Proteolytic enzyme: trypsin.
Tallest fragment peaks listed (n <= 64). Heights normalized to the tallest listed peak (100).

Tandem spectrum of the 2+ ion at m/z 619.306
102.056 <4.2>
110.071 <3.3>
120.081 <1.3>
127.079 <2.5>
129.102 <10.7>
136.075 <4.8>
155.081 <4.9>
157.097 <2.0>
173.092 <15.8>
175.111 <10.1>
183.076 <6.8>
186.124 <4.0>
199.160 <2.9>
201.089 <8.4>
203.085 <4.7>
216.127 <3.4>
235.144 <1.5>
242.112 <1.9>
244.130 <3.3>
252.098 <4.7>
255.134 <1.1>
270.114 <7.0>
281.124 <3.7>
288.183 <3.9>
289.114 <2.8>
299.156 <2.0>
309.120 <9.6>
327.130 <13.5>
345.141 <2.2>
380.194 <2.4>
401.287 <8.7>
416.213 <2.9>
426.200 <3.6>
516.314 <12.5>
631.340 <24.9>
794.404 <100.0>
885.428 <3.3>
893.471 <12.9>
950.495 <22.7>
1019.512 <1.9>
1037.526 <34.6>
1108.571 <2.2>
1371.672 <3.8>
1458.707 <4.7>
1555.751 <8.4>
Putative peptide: EASGVYDDLIR 99%
Modifications: none | Calculated monoisotopic mass: 1236.5986 Da | Explained intensity: 75% | Cleavages seen: 8 of 10 | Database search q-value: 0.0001 | Neutral mass: 1236.597 Da
Annotated peaks: 102.056 a1, 129.102 GV-CO internal, 136.075 immonium Y, 157.097 GV internal, 173.092 a2, 183.076 b2-H2O, 201.089 b2, 244.130 SGV internal, 327.130 b4-H2O, 345.141 b4, 401.287 y3, 426.200 b5-H2O, 516.314 y4, 631.340 y5, 794.404 y6, 893.471 y7, 950.495 y8, 1019.512 y9-H2O, 1037.526 y9, 1108.571 y10